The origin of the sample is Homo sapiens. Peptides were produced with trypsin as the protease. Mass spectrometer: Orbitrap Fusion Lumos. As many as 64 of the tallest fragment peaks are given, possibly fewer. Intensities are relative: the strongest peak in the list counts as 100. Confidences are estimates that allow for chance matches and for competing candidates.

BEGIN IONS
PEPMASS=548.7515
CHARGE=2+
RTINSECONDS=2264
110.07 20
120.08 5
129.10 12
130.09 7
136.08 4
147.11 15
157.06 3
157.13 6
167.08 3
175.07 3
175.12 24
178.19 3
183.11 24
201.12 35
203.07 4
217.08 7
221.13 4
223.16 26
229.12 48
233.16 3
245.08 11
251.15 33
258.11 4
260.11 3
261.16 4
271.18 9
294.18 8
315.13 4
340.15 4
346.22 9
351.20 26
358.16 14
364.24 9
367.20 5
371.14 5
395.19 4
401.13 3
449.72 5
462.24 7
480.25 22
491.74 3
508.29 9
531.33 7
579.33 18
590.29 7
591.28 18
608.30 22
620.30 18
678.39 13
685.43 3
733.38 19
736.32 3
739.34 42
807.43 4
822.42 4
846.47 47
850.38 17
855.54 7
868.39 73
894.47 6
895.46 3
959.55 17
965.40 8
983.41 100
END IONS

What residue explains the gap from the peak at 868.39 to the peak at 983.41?
The gap is 115.02, which matches aspartate (D), residue mass 115.03.

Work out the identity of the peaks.
983.41 = y8, 868.39 = y7, 229.12 = b2, 739.34 = y6, 201.12 = a2, 351.20 = y3, 480.25 = y4, 608.30 = y5, 591.28 = y5-NH3, 850.38 = y7-H2O, 147.11 = y1, 358.16 = b3, 129.10 = y1-H2O, 245.08 = int DE, 294.18 = y2, 965.40 = y8-H2O, 217.08 = int DE-CO, 130.09 = y1-NH3, 590.29 = y5-H2O, 462.24 = y4-H2O, 120.08 = immonium F, 258.11 = int QE, 315.13 = int QEG, 340.15 = b3-H2O, 260.11 = int MQ

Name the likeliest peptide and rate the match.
{"LDEMQEGFK": "99%"}
Another precursor seems to contribute: HLLIGVSSDR, charge 2, m/z 548.81; its peaks: 175.12 = y1, 251.15 = b2, 364.24 = b3, 620.30 = y6, 733.38 = y7, 846.47 = y8, 959.55 = y9